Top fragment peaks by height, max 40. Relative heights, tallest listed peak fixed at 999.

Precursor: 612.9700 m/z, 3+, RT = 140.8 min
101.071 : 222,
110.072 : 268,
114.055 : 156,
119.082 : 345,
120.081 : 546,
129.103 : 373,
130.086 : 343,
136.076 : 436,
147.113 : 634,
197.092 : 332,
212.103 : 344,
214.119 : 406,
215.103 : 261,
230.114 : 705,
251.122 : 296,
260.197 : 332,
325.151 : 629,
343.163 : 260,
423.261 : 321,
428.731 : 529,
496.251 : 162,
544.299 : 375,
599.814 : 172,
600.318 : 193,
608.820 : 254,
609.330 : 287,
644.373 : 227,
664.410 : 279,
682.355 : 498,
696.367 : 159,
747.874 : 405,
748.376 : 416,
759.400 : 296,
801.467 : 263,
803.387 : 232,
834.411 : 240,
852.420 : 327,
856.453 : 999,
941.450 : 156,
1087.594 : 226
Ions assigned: y1 +K 147.113; y2 +L 260.197; y3 +Y 423.261; y6 +AAV 664.410; y7 +H 801.467; y10 +GTQ 1087.594; y10^2 544.299; y11^2 +E 608.820; y12^2 +F 682.355; y13^2 +M 747.874; b1 +(+42.01)-A 114.055; b2 +T 215.103; b3 +Q 343.163; y1-H2O 129.103; y1-NH3 130.086; y11-H2O^2 599.814; y14-NH3^2 803.387; b2-H2O 197.092; b3-H2O 325.151; int. TQ-H2O 212.103; int. TQ 230.114; immonium Q 101.071; immonium H 110.072; immonium F 120.081; immonium Y 136.076; y11-H2O^2 M+1 600.318; y13^2 M+1 748.376
Proposed peptides:
1. (+42.01)-ATQMFEGTQHAAVYLK [very strong]
Modified residues: acetylation on the N-terminus | Formula: C82H125N21O25S | Calculated monoisotopic mass: 1835.8876 Da | Error: +0.3 ppm | Intensity explained: 68% | From protein: Methyltransferase type 11 domain-containing protein (LOC424014, A0A8V0YKG3) | Position in protein: 2-17 | Protein's organism: Gallus gallus | Order taken from the database: G7-Q9, A11-V13

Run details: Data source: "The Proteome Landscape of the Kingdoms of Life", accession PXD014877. Sample details: organism: Gallus gallus; fraction: high-pH fraction 7. The proteins underwent trypsin digestion. The peptide ions were fragmented by HCD; the mass spectrometer was Q Exactive.